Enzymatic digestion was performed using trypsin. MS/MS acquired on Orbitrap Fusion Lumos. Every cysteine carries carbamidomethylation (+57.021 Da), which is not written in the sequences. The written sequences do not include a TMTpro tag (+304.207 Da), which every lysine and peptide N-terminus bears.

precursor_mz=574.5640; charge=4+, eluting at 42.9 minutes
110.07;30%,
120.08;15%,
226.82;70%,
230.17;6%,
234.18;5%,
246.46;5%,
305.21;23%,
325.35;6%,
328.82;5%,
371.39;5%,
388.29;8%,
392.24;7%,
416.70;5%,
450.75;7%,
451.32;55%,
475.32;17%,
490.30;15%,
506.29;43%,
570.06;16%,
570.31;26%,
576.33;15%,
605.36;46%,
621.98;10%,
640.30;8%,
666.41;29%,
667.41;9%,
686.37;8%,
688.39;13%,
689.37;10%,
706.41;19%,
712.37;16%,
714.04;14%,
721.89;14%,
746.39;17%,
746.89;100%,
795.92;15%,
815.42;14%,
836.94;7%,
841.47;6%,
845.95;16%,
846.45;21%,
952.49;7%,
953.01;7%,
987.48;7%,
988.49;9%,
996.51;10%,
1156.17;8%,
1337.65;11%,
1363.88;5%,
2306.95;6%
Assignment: SGGVTFAARPQ[+0.9840]DHSQK, 95%
Formula: C87[13C]14H161N25[15N]4O31 | Calculated mass: 2294.2264 Da | Precursor error: +0.2 ppm | Cleavages seen: 11 of 15 | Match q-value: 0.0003 | Order taken from the database: A8-R9, P10-Q11, S14-Q15
What each peak is: 451.32 y1 +K | 666.41 y3 +SQ | 686.37 y9^2 | 721.89 y10^2 +A | 845.95 y12^2 +TF | 952.49 y15^2 +GGV | 392.24 b1 +S | 506.29 b3 +GG | 605.36 b4 +V | 706.41 b5 +T | 576.33 b9^2 | 689.37 b11^2 +PQ[+0.9840] | 746.89 b12^2 +D | 815.42 b13^2 +H | 450.75 y5-H2O^2 | 836.94 y12-H2O^2 | 688.39 b5-H2O | 570.06 parent-H2O^4 | 570.31 parent-NH3^4 | 110.07 imm H | 120.08 imm F | 305.21 tag ion | 846.45 y12^2 iso1